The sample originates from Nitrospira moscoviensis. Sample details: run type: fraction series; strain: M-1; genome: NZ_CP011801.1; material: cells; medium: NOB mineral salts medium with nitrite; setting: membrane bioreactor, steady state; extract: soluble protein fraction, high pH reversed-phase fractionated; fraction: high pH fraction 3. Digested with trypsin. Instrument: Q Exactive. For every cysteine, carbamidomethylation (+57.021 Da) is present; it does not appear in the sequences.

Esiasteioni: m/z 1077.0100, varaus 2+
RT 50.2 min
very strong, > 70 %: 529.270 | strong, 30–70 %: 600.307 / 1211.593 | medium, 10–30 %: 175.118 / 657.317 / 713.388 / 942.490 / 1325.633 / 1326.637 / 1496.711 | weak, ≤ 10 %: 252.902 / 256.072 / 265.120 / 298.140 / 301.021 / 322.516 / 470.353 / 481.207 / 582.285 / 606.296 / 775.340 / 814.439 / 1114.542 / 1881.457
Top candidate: DSLGANVGNNPGDQTIAPGAER
Est. probability: 90%
Alternatives: none
Molecular formula: C87H141N29O35
Monoisotopic mass: 2152.0145 Da
Precursor error: -4.2 ppm
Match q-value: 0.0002
Protein match: Plastocyanin-like domain-containing protein (NITMOv2_3660, A0A0K2GHG0)
Species: Nitrospira moscoviensis
Order not fixed by the main ion series: D1-V7, G8-N9, G12-D13, P18-E21
Labelled peaks: 175.12 [y1], 298.14 [b3-H2O], 529.27 [y5], 600.31 [y6], 606.30 [y12²⁺], 657.32 [b7], 713.39 [y7], 814.44 [y8], 942.49 [y9], 1114.54 [y11], 1211.59 [y12], 1325.63 [y13], 1326.64 [y13 isotope], 1496.71 [y15]